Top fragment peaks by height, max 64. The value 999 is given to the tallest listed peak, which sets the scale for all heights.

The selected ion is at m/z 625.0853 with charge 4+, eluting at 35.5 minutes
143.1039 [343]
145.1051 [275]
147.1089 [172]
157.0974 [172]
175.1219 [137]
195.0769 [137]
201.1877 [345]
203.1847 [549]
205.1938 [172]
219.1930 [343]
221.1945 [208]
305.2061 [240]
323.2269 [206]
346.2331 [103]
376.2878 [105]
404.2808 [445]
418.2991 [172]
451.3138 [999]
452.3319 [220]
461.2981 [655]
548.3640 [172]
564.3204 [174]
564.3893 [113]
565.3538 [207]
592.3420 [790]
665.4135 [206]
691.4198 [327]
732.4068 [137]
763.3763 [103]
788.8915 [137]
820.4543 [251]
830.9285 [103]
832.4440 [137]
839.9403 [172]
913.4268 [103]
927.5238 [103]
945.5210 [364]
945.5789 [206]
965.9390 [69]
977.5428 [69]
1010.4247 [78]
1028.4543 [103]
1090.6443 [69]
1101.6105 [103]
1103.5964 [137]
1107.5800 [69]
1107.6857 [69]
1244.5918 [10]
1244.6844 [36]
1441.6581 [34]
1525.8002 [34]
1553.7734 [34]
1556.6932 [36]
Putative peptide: [+304.2054]-VGMVETNSQDRPVDDVK[+304.2054]
Confidence: 0.90
Molecular formula: C91[13C]14H177N29[15N]2O36S | Explained intensity: 33% | Backbone bonds with an ion: 6 of 16 | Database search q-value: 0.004 | Taxon: Homo sapiens | Measured neutral mass: 2496.312 Da | Residues whose order the peaks leave open: V4-E5, T6-D14, D15-V16
Marked peaks:
143.1039 [343] n/a
145.1051 [275] n/a
147.1089 [172] n/a
157.0974 [172] n/a
175.1219 [137] n/a
195.0769 [137] n/a
201.1877 [345] n/a
203.1847 [549] n/a
205.1938 [172] n/a
219.1930 [343] n/a
221.1945 [208] n/a
305.2061 [240] n/a
323.2269 [206] n/a
346.2331 [103] n/a
376.2878 [105] a1
404.2808 [445] b1
418.2991 [172] n/a
451.3138 [999] y1
452.3319 [220] n/a
461.2981 [655] b2
548.3640 [172] n/a
564.3204 [174] n/a
564.3893 [113] n/a
565.3538 [207] n/a
592.3420 [790] b3
665.4135 [206] y3
691.4198 [327] n/a
732.4068 [137] n/a
763.3763 [103] n/a
788.8915 [137] n/a
820.4543 [251] b5
830.9285 [103] y12-17^2
832.4440 [137] n/a
839.9403 [172] n/a
913.4268 [103] n/a
927.5238 [103] n/a
945.5210 [364] n/a
945.5789 [206] n/a
965.9390 [69] n/a
977.5428 [69] n/a
1010.4247 [78] n/a
1028.4543 [103] n/a
1090.6443 [69] n/a
1101.6105 [103] n/a
1103.5964 [137] n/a
1107.5800 [69] n/a
1107.6857 [69] n/a
1244.5918 [10] n/a
1244.6844 [36] n/a
1441.6581 [34] n/a
1525.8002 [34] n/a
1553.7734 [34] n/a
1556.6932 [36] n/a

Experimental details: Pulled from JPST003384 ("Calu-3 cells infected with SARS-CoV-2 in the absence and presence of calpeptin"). Taxonomy: Homo sapiens. Sample details: strain: Calu-3; material: cells. Digestion was done with trypsin. What were the spectra measured on? TripleTOF 5600.